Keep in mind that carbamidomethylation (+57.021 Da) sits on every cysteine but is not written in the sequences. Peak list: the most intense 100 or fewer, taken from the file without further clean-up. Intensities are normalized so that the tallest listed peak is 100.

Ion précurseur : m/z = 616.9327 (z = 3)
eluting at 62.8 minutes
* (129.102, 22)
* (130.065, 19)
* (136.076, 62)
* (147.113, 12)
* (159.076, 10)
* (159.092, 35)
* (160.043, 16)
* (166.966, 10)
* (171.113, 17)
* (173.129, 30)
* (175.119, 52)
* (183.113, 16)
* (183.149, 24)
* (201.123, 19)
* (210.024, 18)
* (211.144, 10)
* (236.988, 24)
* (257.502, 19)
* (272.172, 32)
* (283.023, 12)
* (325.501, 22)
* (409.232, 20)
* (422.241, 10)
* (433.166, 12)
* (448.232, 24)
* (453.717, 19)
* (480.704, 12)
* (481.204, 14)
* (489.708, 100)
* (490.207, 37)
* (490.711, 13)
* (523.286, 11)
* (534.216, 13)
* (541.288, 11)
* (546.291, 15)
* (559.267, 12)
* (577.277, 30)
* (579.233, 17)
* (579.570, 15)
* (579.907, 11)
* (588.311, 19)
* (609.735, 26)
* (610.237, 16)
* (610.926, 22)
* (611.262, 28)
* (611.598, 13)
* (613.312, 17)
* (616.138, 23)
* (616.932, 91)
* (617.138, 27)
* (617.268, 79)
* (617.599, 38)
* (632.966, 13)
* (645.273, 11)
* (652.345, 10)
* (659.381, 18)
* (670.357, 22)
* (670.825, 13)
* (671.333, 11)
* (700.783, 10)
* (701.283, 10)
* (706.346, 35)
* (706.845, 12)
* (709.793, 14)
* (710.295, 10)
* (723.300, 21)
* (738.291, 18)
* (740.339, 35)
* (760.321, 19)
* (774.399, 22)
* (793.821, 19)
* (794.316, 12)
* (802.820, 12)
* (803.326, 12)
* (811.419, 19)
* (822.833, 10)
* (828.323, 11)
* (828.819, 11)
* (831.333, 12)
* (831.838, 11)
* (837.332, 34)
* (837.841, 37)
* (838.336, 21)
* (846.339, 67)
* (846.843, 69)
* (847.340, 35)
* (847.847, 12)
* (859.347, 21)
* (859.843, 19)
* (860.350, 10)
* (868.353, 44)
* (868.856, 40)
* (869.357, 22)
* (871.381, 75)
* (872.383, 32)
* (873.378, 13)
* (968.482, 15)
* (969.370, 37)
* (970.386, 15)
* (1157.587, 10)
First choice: ISETSLPPDMYECLR, carrying a calcium ion in place of two protons (+37.947 Da) at an undetermined site, probability 90%
Organism: Homo sapiens
Observed mass: 1847.776 Da
Ions assigned:
imm. Y: 136.076
a2: 173.129
y1: 175.119
b2-H2O: 183.113
b2: 201.123
y3: 448.232
y4-H2O: 559.267
y4: 577.277
y9²⁺: 609.735
y9²⁺ isotope: 610.237
parent-H2O³⁺: 610.926
parent-NH3³⁺: 611.262
parent-NH3³⁺ isotope: 611.598
parent³⁺: 616.932
parent³⁺ isotope: 617.268
parent³⁺ 2nd isotope: 617.599
y11-H2O²⁺: 700.783
y11-NH3²⁺: 701.283
y11²⁺: 709.793
y11²⁺ isotope: 710.295
y5: 740.339
y12²⁺: 760.321
y14-H2O²⁺: 859.347
y14-H2O²⁺ isotope: 859.843
y14-H2O²⁺ 2nd isotope: 860.350
y14²⁺: 868.353
y14²⁺ isotope: 868.856
y14²⁺ 2nd isotope: 869.357
y6: 871.381
y6 isotope: 872.383
y6 2nd isotope: 873.378

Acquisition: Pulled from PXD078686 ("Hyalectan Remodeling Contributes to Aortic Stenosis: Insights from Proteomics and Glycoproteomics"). The sample was obtained from Homo sapiens. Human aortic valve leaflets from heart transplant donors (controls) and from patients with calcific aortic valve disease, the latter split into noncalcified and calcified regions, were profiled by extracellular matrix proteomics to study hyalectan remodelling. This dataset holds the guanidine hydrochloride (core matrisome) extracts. Conditions of this sample: material: aortic valve leaflet; extract: 4 M guanidine hydrochloride extract (core matrisome), deglycosylated. Peptides were generated by digestion with trypsin. The measurements used Q Exactive HF as the mass spectrometer and HCD for fragmentation.